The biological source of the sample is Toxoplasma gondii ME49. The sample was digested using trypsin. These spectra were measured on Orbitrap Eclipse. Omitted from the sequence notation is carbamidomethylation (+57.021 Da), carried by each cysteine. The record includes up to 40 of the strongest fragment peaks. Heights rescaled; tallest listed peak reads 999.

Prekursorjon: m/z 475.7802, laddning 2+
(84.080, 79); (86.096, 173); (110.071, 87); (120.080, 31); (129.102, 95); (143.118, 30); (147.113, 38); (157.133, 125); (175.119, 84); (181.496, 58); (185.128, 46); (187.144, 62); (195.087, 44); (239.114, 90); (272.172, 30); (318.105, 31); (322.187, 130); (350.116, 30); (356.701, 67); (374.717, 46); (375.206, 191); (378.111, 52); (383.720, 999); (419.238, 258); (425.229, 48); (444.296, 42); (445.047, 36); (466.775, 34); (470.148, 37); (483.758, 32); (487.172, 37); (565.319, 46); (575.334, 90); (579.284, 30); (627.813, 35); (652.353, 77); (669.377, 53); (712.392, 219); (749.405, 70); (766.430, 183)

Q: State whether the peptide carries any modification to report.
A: No, nothing to report.

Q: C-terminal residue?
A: R, that is, arginine.

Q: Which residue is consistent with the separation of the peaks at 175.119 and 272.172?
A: The residue mass of proline (P) is 97.053, which matches the gap of 97.053.

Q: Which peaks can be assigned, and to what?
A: 383.720: y7++, 419.238: y8++, 375.206: y7-NH3++, 766.430: y7+, 86.096: imm. L/I, 157.133: a2+, 175.119: y1+, 652.353: y6-NH3+, 749.405: y7-NH3+, 669.377: y6+, 374.717: y7-H2O++, 185.128: b2+, 565.319: y5-NH3+, 466.775: p-H2O++, 272.172: y2+

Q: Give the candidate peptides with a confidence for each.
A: LAPSGPRPR
Confidence: very strong

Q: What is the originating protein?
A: SWI2/SNF2 Brahma-like putative (TGME49_320300, A0A125YUI6), residues 1527 to 1535.